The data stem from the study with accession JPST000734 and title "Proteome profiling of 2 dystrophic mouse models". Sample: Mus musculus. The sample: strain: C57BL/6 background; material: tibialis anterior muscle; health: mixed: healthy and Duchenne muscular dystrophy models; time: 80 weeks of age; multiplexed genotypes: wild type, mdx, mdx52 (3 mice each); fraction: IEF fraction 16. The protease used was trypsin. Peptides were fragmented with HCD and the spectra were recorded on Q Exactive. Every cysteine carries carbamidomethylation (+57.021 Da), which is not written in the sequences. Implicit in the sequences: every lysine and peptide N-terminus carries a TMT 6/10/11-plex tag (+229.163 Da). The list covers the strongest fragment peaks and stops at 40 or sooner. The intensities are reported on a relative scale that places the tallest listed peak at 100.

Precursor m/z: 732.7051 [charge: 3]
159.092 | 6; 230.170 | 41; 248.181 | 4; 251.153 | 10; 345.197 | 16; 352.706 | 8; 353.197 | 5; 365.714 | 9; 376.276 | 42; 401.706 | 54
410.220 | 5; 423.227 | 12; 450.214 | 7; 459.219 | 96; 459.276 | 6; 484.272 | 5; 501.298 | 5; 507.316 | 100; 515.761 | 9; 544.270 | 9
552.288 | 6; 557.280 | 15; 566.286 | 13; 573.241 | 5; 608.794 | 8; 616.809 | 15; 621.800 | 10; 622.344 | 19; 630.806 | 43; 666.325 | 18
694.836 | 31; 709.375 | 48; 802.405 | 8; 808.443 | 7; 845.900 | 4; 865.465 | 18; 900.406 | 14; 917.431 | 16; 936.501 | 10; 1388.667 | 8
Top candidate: DRWDDLTEAGVSDMK
Conf.: high
Calculated monoisotopic mass: 2195.0934 Da
Explained intensity: 88%
Bonds covered: 13 of 14
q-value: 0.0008
Protein: Podocalyxin (Podxl, Q9R0M4)
Measured neutral mass: 2195.093 Da
Residues whose order the peaks leave open: W3-D4
Ions assigned: 376.276 is y1, 507.316 is y2, 622.344 is y3, 709.375 is y4, 808.443 is y5, 865.465 is y6, 936.501 is y7, 345.197 is b1, 501.298 is b2, 251.153 is b2^2, 802.405 is b4, 401.706 is b4^2, 917.431 is b5, 459.219 is b5^2, 515.761 is b6^2, 566.286 is b7^2, 630.806 is b8^2, 666.325 is b9^2, 1388.667 is b10, 694.836 is b10^2, 484.272 is b2-17, 900.406 is b5-17, 450.214 is b5-18^2, 557.280 is b7-18^2, 621.800 is b8-18^2, 573.241 is int(RWDD), 159.092 is imm W, 230.170 is cleaved tag